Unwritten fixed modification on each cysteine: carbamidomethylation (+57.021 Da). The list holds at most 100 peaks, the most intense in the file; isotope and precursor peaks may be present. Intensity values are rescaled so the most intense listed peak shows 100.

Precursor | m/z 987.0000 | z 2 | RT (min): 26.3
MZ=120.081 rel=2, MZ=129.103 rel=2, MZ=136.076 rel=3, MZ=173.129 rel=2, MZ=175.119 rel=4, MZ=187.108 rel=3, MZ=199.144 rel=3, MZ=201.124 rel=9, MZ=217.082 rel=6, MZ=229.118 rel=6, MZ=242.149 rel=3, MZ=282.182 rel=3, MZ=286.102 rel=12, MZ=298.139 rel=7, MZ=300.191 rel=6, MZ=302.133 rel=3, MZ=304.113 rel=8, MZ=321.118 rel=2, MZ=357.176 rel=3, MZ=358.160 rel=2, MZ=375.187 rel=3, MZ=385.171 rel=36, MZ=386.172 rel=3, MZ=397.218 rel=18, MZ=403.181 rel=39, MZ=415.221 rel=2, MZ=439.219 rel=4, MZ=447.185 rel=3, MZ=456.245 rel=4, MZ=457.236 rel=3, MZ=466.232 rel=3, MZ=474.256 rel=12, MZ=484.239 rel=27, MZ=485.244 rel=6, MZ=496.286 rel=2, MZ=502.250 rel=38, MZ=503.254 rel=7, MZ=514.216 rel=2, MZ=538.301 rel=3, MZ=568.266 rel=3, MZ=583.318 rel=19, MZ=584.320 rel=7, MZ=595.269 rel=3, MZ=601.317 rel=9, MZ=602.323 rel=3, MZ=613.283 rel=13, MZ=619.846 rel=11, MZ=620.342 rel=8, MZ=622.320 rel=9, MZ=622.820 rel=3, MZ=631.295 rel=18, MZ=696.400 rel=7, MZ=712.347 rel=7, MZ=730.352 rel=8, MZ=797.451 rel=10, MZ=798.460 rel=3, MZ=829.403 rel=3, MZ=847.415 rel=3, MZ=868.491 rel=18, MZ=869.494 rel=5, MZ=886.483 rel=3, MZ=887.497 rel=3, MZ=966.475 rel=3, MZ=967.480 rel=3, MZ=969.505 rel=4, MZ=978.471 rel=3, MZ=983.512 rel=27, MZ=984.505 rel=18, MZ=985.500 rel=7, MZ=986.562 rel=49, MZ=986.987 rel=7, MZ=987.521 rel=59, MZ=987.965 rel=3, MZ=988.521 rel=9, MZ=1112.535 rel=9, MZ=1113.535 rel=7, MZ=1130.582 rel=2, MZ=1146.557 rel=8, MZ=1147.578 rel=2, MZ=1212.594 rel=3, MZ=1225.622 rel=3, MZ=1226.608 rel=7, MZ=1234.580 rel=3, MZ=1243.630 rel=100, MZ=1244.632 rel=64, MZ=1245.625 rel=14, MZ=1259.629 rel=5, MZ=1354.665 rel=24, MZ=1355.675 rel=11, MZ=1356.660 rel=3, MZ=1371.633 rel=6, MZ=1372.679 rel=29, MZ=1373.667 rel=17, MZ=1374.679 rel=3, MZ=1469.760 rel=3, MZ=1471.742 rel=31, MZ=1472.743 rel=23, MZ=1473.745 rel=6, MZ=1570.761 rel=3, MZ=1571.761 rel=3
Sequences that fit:
  VSDTVVEPYN[+0.9840]ATLSVHQL (0.99)
Modifications: deamidation on N10
Chemical formula: C87H137N21O31
Calculated monoisotopic mass: 1971.9789 Da
Precursor error: +3.3 ppm
Cleavages seen: 13 of 17
Neutral mass: 1971.985 Da
Stretches of unproven order: V1-S2, P8-Y9, H16-L18
Fragment matches:
- 1243.63: y11
- 1244.63: y11 isotope
- 403.18: b4
- 502.25: b5
- 385.17: b4-H2O
- 1471.74: y13
- 1372.68: y12
- 484.24: b5-H2O
- 983.51: y9
- 1354.67: y12-H2O
- 1472.74: y13 isotope
- 583.32: y5
- 868.49: y8
- 397.22: y3
- 1245.63: y11 2nd isotope
- 474.26: a5
- 286.10: internal SDT-H2O
- 1355.68: y12-H2O isotope
- 797.45: y7
- 601.32: b6
- 622.32: y11++
- 201.12: internal TV
- 304.11: internal SDT
- 730.35: b7
- 696.40: y6
- 712.35: b7-H2O
- 584.32: y5 isotope
- 1226.61: y11-NH3
- 503.25: b5 isotope
- 300.19: internal TVV
- 1473.75: y13 2nd isotope
- 485.24: b5-H2O isotope
- 217.08: internal DT
- 229.12: internal VE
- 869.49: y8 isotope
- 187.11: b2
- 622.82: y11++ isotope
- 302.13: b3
- 1225.62: y11-H2O
- 199.14: internal VV
- 798.46: y7 isotope
- 447.19: internal PYN[+0.9840]A
- 282.18: internal TVV-H2O
- 966.48: y9-NH3
- 978.47: p-NH3++
- 375.19: a4
- 136.08: immonium Y
- 967.48: y9-NH3 isotope
- 386.17: b4-H2O isotope
- 602.32: b6 isotope
- 242.15: y2-H2O
- 173.13: internal TV-CO
- 496.29: y4
- 415.22: internal DTVV

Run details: Sample: Homo sapiens. Sample conditions: run type: fraction series; strain: HEK293; material: cells; fraction: 04. The fragments were produced by HCD.